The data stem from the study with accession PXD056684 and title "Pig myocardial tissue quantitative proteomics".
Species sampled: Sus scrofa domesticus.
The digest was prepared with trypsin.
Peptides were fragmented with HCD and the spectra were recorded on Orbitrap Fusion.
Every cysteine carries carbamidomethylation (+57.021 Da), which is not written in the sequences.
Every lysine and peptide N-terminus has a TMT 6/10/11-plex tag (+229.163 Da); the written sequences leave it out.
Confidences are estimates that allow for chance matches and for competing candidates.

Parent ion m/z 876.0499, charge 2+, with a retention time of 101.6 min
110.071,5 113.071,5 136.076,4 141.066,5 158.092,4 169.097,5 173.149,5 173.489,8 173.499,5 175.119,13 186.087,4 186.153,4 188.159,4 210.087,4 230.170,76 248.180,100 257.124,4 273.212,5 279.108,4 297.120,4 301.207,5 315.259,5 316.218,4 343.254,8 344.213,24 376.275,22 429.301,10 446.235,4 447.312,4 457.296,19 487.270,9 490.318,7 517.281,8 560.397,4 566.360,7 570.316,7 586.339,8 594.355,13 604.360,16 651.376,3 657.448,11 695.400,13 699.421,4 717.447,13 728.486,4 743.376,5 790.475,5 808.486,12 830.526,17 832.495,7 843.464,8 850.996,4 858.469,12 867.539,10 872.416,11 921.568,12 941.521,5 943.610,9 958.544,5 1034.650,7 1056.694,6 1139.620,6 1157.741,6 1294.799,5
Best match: NLHTLILINNK [near certain]
Molecular formula: C74[13C]8H141N19[15N]2O20
Error: -1.0 ppm
Intensity explained: 49%
Bonds covered: 10 of 10
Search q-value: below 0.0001
Order not shown by the fragments: none
Peak annotations: 376.275 y1, 490.318 y2, 604.360 y3, 717.447 y4, 830.526 y5, 943.610 y6, 1056.694 y7, 1157.741 y8, 1294.799 y9, 344.213 b1, 457.296 b2, 594.355 b3, 695.400 b4, 808.486 b5, 921.568 b6, 1034.650 b7, 790.475 b5-H2O, 316.218 a1, 429.301 a2, 566.360 a3, 867.539 precursor-NH3^2, 110.071 H immonium, 230.170 whole tag